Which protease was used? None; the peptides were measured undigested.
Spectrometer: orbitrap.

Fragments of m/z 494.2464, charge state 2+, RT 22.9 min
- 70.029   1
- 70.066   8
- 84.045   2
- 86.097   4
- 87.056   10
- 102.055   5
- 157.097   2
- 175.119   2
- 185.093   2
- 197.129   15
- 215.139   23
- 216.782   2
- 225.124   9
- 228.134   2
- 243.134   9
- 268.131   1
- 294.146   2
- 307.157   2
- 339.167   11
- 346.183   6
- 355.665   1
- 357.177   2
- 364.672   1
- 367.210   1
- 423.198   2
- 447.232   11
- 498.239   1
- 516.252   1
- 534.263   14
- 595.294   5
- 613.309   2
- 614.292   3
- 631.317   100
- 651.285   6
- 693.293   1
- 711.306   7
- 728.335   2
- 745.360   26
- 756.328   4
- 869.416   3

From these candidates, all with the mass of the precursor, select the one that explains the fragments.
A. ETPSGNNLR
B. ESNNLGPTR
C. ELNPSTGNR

Choice C, ELNPSTGNR. Number of matched b and y ions: 1 for A, 1 for B and 8 for C.

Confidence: 99%
Marked peaks: Imm-P = 70.066, Imm-E-H2O = 84.045, Imm-L/I = 86.097, Imm-N = 87.056, a1 = 102.055, int PS-CO = 157.097, y1 = 175.119, int PS = 185.093, a2 = 215.139, b2-H2O = 225.124, int LN = 228.134, b2 = 243.134, y6-H2O(2+) = 307.157, b3-H2O = 339.167, y3 = 346.183, b3 = 357.177, y7-NH3(2+) = 364.672, y4 = 447.232, y5-H2O = 516.252, y5 = 534.263, y6-H2O = 613.309, y6-NH3 = 614.292, y6 = 631.317, y7-NH3 = 728.335, y7 = 745.360